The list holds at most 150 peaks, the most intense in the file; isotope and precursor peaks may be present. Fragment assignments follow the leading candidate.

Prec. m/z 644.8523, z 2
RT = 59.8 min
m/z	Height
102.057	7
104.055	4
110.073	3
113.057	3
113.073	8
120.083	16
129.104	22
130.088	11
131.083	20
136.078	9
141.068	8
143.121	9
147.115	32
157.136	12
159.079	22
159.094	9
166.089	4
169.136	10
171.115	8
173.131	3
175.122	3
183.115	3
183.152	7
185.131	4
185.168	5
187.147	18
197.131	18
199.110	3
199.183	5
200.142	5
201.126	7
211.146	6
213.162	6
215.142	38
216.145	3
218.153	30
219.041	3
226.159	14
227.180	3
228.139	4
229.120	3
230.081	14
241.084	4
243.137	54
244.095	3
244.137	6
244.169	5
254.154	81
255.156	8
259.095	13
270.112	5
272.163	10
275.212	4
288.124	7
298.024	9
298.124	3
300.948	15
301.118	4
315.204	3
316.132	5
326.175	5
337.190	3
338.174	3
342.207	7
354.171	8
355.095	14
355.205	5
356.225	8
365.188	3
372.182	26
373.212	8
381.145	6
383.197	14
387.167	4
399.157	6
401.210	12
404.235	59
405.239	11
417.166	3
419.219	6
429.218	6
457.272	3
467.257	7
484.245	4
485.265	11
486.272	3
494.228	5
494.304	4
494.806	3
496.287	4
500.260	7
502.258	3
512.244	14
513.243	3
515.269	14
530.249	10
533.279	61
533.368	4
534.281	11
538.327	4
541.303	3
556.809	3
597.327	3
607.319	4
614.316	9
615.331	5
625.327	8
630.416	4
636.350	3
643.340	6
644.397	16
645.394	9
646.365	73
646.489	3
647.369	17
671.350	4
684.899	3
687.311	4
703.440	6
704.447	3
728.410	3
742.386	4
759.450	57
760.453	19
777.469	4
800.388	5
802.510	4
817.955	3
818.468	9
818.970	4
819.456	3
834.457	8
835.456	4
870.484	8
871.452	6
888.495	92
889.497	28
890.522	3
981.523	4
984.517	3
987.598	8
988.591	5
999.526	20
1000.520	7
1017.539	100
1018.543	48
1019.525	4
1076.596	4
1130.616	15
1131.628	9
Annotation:
147.12,y1 +K
218.15,y2 +A
404.24,y3 +W
533.28,y4 +E
759.45,y6 +II
888.50,y7 +E
1017.54,y8 +E
1130.62,y9 +I
159.08,b2 +GT
272.16,b3 +I
401.21,b4 +E
530.25,b5 +E
129.10,y1-18
130.09,y1-17
200.14,y2-18
201.13,y2-17
515.27,y4-18
870.48,y7-18
999.53,y8-18
556.81,y9-18^2
141.07,b2-18
254.15,b3-18
383.20,b4-18
512.24,b5-18
625.33,b6-18
131.08,a2
244.17,a3
373.21,a4
502.26,a5
187.15,int TI-28
197.13,int TI-18
199.18,int II-28
215.14,int TI
227.18,int II
241.08,int EE-18
243.14,int IE
259.10,int EE
298.12,int EW-18
316.13,int EW
354.17,int IEE-18
356.23,int EII
372.18,int IEE
429.22,int IEW
485.27,int IEEI
500.26,int IEWA
102.06,immonium E
159.09,immonium W
216.15,int TI iso1
255.16,b3-18 iso1
405.24,y3 iso1
486.27,int IEEI iso1
513.24,b5-18 iso1
534.28,y4 iso1
760.45,y6 iso1
889.50,y7 iso1
1018.54,y8 iso1
1131.63,y9 iso1
Candidate: GTIEEIIEWAK, 0.99
Mass error: +14.7 ppm
Explained intensity: 66%
Cleavages seen: 8 of 10
Protein match: Ribosomal RNA small subunit methyltransferase I (rsmI, A0A1D2LGR4)
Protein positions: 208-218
Species: Brochothrix thermosphacta
Residues whose order the peaks leave open: G1-T2

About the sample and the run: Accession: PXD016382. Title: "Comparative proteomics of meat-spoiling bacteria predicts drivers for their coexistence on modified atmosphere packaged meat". Recorded for this sample: material: bacterial cells; medium: meat simulation medium; time: exponential growth phase. Protein digestion was performed with trypsin. Recorded with HCD fragmentation (instrument: Q Exactive HF-X).